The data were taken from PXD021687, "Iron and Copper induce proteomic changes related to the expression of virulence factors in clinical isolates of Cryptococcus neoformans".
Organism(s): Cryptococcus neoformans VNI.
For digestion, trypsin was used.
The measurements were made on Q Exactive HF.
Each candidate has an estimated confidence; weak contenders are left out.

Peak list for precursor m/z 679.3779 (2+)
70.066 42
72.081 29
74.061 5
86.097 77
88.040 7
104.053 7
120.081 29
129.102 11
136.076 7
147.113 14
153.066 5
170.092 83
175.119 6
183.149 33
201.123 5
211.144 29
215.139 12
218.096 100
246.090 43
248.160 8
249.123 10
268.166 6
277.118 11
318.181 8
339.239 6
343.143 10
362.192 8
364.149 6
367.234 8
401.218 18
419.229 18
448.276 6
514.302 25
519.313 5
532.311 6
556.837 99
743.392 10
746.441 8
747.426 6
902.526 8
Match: NMPLGVNLASLTK (99%)
Molecular formula: C59H104N16O18S | Mass error: -1.7 ppm | Intensity explained: 68% | Bonds covered: 8 of 12 | From protein: DNA sliding clamp PCNA (CNAG_06079, J9VVL7) | Location: 65-77 | Protein's organism: Cryptococcus neoformans | Measured neutral mass: 1356.741 Da
Fragment assignments: 70.066 [P immonium], 72.081 [V immonium], 74.061 [T immonium], 86.097 [L/I immonium], 104.053 [M immonium], 129.102 [y1-H2O], 147.113 [y1], 183.149 [internal PL-CO], 201.123 [internal SL], 211.144 [internal PL], 215.139 [internal LT], 218.096 [a2], 246.090 [b2], 248.160 [y2], 268.166 [internal PLG], 343.143 [b3], 367.234 [internal PLGV], 448.276 [y4], 519.313 [y5], 556.837 [y11++], 746.441 [y7], 902.526 [y9]